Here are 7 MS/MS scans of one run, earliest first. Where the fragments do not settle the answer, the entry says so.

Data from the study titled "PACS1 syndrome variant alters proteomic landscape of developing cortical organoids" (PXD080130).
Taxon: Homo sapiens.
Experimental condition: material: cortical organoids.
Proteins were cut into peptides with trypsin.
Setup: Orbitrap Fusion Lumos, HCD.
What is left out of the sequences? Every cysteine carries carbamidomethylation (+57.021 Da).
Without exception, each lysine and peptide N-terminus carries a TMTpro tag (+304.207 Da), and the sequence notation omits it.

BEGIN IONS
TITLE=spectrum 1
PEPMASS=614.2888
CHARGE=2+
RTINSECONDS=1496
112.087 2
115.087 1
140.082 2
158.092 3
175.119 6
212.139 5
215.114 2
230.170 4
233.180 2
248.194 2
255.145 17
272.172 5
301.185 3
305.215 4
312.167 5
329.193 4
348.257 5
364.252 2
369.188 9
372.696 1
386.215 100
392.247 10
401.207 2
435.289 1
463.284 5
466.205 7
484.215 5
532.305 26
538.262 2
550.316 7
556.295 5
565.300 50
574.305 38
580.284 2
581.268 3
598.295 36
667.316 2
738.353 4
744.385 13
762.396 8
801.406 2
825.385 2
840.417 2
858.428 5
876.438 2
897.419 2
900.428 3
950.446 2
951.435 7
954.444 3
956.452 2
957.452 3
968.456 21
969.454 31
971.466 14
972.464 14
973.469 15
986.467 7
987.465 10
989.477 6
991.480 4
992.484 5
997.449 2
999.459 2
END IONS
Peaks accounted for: 112.087 [R-NH3 immonium], 158.092 [y_1-NH3], 175.119 [y_1], 255.145 [y_2-NH3], 272.172 [y_2], 305.215 [whole tag], 312.167 [y_3-NH3], 329.193 [y_3], 364.252 [a_1], 369.188 [y_4-NH3], 386.215 [y_4], 392.247 [b_1], 435.289 [a_2], 463.284 [b_2], 484.215 [y_5-NH3], 532.305 [b_3-H3PO4], 565.300 [precursor-H3PO4++], 580.284 [y_6-H2O], 581.268 [y_6-NH3], 598.295 [y_6], 667.316 [y_7-H3PO4], 738.353 [y_8-H3PO4], 744.385 [b_5-H3PO4], 801.406 [b_6-H3PO4], 858.428 [b_7-H3PO4]
Ranking:
- SAS(ph)PDGGPR - 99%
Chemical formula: C41[13C]7H80N13[15N]2O20P
Measured neutral mass: 1226.563 Da

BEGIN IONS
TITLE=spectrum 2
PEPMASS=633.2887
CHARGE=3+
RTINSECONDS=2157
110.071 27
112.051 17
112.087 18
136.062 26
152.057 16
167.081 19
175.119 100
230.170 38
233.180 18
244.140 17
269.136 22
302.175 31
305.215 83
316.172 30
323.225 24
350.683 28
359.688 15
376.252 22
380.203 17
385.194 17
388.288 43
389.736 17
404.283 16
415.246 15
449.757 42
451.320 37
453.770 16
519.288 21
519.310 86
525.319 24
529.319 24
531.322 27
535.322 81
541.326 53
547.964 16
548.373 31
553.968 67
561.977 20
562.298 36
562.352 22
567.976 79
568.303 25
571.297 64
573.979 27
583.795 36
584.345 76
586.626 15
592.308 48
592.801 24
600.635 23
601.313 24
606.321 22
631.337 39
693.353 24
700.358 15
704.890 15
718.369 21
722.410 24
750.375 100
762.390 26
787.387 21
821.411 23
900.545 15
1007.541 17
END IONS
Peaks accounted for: 112.087 [R-NH3 immonium], 175.119 [y_1], 244.140 [y_2-H2O], 305.215 [whole tag], 376.252 [b_1], 519.288 [y_5], 606.321 [y_6], 631.337 [b_4-H3PO4], 693.353 [y_7], 718.369 [b_5-H3PO4], 750.375 [y_8], 821.411 [y_9]
Ranking:
- AGS(ph)ESSSSAGSSGSLSR - 95%
Chemical formula: C64[13C]7H122N21[15N]2O35P
Measured neutral mass: 1896.844 Da

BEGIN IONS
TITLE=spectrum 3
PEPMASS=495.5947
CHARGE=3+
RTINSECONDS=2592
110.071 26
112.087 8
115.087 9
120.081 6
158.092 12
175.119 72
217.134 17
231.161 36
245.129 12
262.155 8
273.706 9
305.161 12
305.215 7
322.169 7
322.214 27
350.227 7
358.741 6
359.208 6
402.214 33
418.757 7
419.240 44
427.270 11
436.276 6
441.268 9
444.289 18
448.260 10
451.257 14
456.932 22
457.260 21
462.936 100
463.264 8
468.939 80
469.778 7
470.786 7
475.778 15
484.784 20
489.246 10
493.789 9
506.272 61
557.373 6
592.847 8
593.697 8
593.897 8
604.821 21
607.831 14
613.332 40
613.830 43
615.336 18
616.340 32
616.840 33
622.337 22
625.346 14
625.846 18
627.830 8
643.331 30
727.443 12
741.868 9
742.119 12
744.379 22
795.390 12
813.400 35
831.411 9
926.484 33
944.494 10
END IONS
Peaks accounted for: 110.071 [H immonium], 112.087 [R-NH3 immonium], 120.081 [F immonium], 158.092 [y_1-NH3], 175.119 [y_1], 231.161 [b_1++], 245.129 [y_4-NH3++], 305.161 [y_2-NH3], 305.215 [whole tag], 322.169 [y_5++], 322.214 [b_3-H3PO4++], 402.214 [y_3-NH3], 419.240 [y_3], 441.268 [b_5-H3PO4++], 462.936 [precursor-H3PO4+++], 484.784 [b_6-H3PO4++], 489.246 [y_4-NH3], 506.272 [y_4], 557.373 [b_2-NH3], 643.331 [y_5], 744.379 [y_6], 813.400 [y_7-H3PO4], 926.484 [y_8-H3PO4]
Ranking:
- RLS(ph)THSPFR - 99%
Chemical formula: C56[13C]7H103N18[15N]2O19P
Measured neutral mass: 1483.762 Da

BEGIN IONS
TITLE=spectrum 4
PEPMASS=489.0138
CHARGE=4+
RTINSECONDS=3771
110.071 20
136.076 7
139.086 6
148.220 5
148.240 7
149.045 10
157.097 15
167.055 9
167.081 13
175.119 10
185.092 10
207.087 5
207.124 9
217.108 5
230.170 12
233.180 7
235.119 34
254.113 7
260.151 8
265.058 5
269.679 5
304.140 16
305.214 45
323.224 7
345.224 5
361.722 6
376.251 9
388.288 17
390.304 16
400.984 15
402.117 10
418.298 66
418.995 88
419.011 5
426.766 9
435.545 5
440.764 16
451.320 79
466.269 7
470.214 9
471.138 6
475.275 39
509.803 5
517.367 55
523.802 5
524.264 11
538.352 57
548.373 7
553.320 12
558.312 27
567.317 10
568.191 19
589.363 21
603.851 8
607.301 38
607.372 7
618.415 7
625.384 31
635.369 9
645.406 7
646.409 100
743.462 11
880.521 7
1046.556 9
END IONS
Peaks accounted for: 110.071 [H immonium], 157.097 [internal-PS-CO], 167.081 [internal-PS-H2O], 185.092 [internal-PS], 207.124 [internal-PH-CO], 235.119 [internal-PH], 265.058 [internal-S(ph)P], 269.679 [y_2++], 305.214 [whole tag], 361.722 [y_4++], 390.304 [a_1], 402.117 [internal-PHS(ph)], 418.298 [b_1], 440.764 [b_5++], 451.320 [y_1], 475.275 [b_6-H3PO4++], 517.367 [b_2], 523.802 [b_7-H3PO4++], 524.264 [b_6++], 538.352 [y_2], 567.317 [b_8-H3PO4++], 607.301 [b_8-H2O++], 607.372 [y_3-H2O], 618.415 [a_3], 625.384 [y_3], 646.409 [b_3], 743.462 [b_4], 880.521 [b_5]
Ranking:
- LVEPHS(ph)PSPSSK - 99%
Chemical formula: C71[13C]14H140N17[15N]4O28P
Measured neutral mass: 1952.026 Da

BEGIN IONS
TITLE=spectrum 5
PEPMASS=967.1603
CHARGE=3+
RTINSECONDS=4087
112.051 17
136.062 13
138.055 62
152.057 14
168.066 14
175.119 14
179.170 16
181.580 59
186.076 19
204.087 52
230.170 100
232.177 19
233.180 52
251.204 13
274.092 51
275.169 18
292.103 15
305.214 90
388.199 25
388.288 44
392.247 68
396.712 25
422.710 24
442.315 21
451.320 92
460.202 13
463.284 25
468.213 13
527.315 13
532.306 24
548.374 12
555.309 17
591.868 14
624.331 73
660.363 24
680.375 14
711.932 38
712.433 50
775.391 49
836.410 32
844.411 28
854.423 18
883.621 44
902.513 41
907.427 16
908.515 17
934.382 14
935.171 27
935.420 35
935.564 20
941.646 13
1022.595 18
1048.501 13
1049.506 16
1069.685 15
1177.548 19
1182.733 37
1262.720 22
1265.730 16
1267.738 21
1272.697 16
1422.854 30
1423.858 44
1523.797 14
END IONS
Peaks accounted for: 305.214 [whole tag], 392.247 [b_1], 442.315 [y_2++], 451.320 [y_1], 463.284 [b_2], 532.306 [b_3-H3PO4], 660.363 [b_4-H3PO4], 711.932 [y_8++], 712.433 [y_8++ isotope], 775.391 [b_5-H3PO4], 883.621 [y_2], 935.420 [b_6-H3PO4], 1048.501 [b_7-H3PO4], 1049.506 [b_7-H3PO4 isotope], 1069.685 [y_4], 1177.548 [b_8-H3PO4], 1422.854 [y_8], 1423.858 [y_8 isotope]
Ranking:
- SAS(ph)QDCIETTPGAQEGKK - 99%
Chemical formula: C100[13C]21H203N26[15N]6O44PS
Measured neutral mass: 2898.459 Da

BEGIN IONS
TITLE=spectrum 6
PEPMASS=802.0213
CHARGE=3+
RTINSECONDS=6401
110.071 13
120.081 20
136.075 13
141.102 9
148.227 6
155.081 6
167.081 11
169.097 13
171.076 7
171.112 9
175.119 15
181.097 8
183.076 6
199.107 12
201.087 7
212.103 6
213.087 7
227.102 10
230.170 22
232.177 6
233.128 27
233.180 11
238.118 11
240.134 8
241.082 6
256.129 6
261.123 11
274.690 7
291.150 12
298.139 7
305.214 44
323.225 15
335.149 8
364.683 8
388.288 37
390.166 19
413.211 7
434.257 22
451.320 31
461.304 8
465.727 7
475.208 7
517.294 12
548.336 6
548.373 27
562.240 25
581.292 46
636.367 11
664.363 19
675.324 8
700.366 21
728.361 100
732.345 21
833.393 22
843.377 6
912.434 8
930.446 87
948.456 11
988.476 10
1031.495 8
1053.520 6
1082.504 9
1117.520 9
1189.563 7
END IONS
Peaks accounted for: 120.081 [F immonium], 136.075 [Y immonium], 171.112 [internal-GI], 175.119 [y_1], 181.097 [internal-TP-H2O], 183.076 [internal-EA-H2O], 199.107 [internal-TP], 201.087 [internal-EA], 233.128 [internal-PY-CO], 238.118 [internal-PTG-H2O], 256.129 [internal-PTG], 261.123 [internal-PY], 305.214 [whole tag], 335.149 [y_2], 390.166 [internal-PYE], 434.257 [b_1], 465.727 [y_9-H3PO4++], 475.208 [y_4-H3PO4], 517.294 [b_2-CH4SO], 562.240 [y_5-H3PO4], 581.292 [b_2], 664.363 [b_3-CH4SO], 675.324 [y_6-H3PO4], 700.366 [a_3], 728.361 [b_3], 732.345 [y_7-H3PO4], 833.393 [y_8-H3PO4], 930.446 [y_9-H3PO4], 988.476 [b_5], 1031.495 [y_10-H3PO4], 1053.520 [b_6-CH4SO], 1117.520 [b_6], 1189.563 [y_12-H3PO4]
Ranking:
- EM(ox)FPYEASTPTGISAS(ph)CR - 80%
- EM(ox)FPYEASTPTGIS(ph)ASCR - 15%
The doubt is over which residue is modified.
Measured neutral mass: 2403.042 Da

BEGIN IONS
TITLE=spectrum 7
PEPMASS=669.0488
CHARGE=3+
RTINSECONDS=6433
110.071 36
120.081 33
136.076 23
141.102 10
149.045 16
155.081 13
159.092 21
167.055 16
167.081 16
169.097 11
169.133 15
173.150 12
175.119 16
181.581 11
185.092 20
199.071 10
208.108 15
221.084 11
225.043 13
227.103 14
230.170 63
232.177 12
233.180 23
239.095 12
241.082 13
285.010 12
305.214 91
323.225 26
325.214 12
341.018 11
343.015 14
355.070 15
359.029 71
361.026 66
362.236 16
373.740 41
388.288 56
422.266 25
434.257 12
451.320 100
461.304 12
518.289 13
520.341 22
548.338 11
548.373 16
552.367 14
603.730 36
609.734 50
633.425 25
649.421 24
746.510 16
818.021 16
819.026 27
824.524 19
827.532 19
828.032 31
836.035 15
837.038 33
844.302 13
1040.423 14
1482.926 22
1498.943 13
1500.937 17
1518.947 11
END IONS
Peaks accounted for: 120.081 [F immonium], 305.214 [whole tag], 325.214 [y_3++], 451.320 [y_1], 548.373 [y_2], 649.421 [y_3]
Ranking:
- AFS(ph)FSKTPK - 70%
- AFSFS(ph)KTPK - 20%
The doubt is over which residue is modified.
Measured neutral mass: 2004.125 Da